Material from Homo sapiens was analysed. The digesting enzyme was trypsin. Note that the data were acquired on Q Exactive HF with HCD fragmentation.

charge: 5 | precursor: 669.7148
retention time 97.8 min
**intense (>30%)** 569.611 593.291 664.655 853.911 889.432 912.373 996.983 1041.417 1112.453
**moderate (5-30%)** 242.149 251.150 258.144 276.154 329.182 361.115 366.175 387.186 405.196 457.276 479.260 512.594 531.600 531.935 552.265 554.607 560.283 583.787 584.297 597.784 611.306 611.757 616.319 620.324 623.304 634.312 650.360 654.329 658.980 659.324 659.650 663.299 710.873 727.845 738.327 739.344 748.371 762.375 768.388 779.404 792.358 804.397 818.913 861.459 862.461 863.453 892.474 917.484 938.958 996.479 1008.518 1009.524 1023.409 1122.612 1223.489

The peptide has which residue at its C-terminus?
Lysine, symbol K.

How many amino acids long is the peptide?
Length: 29 residues.

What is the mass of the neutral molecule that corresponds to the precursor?
3343.538 Da. Working: subtract the proton mass 1.00728 from the m/z, then multiply by 5.

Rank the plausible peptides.
- HIDIHPENTHILDGNAVDLQAEC(+71.04)DAFEEK (confident)

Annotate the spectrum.
- int(LQ), 242.149
- b2, 251.150
- y2-H2O, 258.144
- y2, 276.154
- int(C(+71.04)DA), 361.115
- b3, 366.175
- y3-H2O, 387.186
- y3, 405.196
- b4, 479.260
- b13^3, 512.594
- b14^3, 531.600
- b14^3 M+1, 531.935
- y4, 552.265
- b15^3, 569.611
- b16^3, 593.291
- b10^2, 597.784
- y10-H2O^2, 611.757
- b5, 616.319
- y5, 623.304
- b11^2, 654.329
- b18^3, 664.655
- b12^2, 710.873
- y6, 738.327
- b13^2, 768.388
- b15^2, 853.911
- b16^2, 889.432
- y7, 912.373
- b17^2, 938.958
- b18^2, 996.479
- b18^2 M+1, 996.983
- y8-H2O, 1023.409
- y8, 1041.417
- y9, 1112.453
- y10-NH3, 1223.489

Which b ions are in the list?
b2, b3, b4, b5, b10, b11, b12, b13, b14, b15, b16, b17 and b18.

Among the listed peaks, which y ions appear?
y2, y3, y4, y5, y6, y7, y8 and y9.